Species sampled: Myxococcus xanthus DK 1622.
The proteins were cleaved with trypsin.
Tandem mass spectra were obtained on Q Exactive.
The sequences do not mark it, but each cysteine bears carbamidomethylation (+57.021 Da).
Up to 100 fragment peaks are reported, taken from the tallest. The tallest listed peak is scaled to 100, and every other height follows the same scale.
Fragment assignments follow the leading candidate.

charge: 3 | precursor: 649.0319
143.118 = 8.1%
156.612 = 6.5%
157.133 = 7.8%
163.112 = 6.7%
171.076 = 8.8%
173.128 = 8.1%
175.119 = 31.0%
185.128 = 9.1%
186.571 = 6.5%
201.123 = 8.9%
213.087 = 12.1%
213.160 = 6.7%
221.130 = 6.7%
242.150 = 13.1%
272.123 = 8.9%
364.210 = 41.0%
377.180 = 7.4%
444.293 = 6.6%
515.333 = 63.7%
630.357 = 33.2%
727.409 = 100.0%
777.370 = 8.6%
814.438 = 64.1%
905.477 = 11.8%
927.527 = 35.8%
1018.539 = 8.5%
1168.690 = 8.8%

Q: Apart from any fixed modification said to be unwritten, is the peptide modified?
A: None.

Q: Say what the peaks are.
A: 175.119 (y1 +R), 444.293 (y4 +GLV), 515.333 (y5 +A), 630.357 (y6 +D), 727.409 (y7 +P), 364.210 (y7++), 814.438 (y8 +S), 927.527 (y9 +L), 1168.690 (y12 +AGL), 905.477 (b9), 1018.539 (b10 +L), 171.076 (b2-H2O), 272.123 (b3-H2O), 157.133 (internal-LA-CO), 173.128 (internal-LS-CO), 185.128 (internal-LA), 201.123 (internal-LS), 213.087 (internal-PD), 213.160 (internal-VL), 242.150 (internal-LAG), 377.180 (internal-TFQ)

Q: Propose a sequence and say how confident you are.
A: STTFQVLAGLLSPDAGLVR
Probability: 99%

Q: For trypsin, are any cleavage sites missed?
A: Zero.

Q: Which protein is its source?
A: Daunorubicin resistance ABC transporter, ATP-binding subunit (MXAN_5317, Q1D1K5), residues 54 to 72.

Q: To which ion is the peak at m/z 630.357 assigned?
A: What appears at m/z 630.357 is y6, namely the last 6 residues (DAGLVR), charge 1+.